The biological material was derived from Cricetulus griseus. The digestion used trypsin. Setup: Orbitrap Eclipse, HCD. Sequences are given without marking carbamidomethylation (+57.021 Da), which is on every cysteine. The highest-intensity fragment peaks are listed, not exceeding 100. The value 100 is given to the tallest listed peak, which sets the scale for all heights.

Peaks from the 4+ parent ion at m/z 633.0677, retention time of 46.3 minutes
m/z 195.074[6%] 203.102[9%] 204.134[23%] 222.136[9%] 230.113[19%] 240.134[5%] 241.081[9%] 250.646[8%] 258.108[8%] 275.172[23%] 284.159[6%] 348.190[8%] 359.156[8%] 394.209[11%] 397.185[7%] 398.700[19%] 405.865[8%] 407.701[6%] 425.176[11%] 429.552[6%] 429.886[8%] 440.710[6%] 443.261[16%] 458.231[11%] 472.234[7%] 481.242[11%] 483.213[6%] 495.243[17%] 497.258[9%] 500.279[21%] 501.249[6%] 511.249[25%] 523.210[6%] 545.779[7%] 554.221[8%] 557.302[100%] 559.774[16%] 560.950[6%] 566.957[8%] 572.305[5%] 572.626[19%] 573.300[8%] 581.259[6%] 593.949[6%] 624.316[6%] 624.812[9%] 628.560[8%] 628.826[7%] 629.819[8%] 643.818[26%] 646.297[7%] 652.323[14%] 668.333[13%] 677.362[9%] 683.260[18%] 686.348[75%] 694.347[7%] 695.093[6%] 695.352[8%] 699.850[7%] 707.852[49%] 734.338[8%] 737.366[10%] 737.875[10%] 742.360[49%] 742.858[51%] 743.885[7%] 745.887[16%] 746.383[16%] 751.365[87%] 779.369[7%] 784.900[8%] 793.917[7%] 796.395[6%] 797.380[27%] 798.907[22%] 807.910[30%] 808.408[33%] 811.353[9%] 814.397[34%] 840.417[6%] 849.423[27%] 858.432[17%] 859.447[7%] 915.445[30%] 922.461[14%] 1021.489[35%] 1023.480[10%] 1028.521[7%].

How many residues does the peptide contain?
Number of residues: 25.

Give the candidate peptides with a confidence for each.
1. TEGHEEKPLPPAQSLTQEGGPAAGK (99%)

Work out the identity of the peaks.
204.134 is y2, 275.172 is y3, 443.261 is y5, 222.136 is y5^2+, 500.279 is y6, 250.646 is y6^2+, 557.302 is y7, 686.348 is y8, 814.397 is y9, 407.701 is y9^2+, 915.445 is y10, 458.231 is y10^2+, 1028.521 is y11, 425.176 is b4, 554.221 is b5, 683.260 is b6, 811.353 is b7, 1021.489 is b9, 511.249 is b9^2+, 559.774 is b10^2+, 405.865 is b11^3+, 643.818 is b12^2+, 429.552 is b12^3+, 707.852 is b13^2+, 472.234 is b13^3+, 751.365 is b14^2+, 501.249 is b14^3+, 807.910 is b15^2+, 858.432 is b16^2+, 572.626 is b16^3+, 922.461 is b17^2+, 668.333 is y8-H2O, 796.395 is y9-H2O, 797.380 is y9-NH3, 398.700 is y9-H2O^2+, 745.887 is y16-H2O^2+, 746.383 is y16-NH3^2+, 397.185 is b7-H2O^2+, 742.360 is b14-H2O^2+, 742.858 is b14-NH3^2+, 798.907 is b15-H2O^2+, 849.423 is b16-H2O^2+, 203.102 is a2, 628.560 is prec-H2O^4+, 628.826 is prec-NH3^4+, 230.113 is int TQ, 240.134 is int PAA, 258.108 is int QE, 359.156 is int TQE, 394.209 is int PPAQ, 481.242 is int PPAQS, 429.886 is b12^3+ isotope, 808.408 is b15^2+ isotope

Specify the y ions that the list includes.
y2, y3, y5, y6, y7, y8, y9, y10 and y11.

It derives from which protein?
Microtubule-associated protein 6 isoform X3 (Map6, A0A9J7FQ74), residues 294 to 318; the same sequence is also encoded elsewhere (other genes: 4).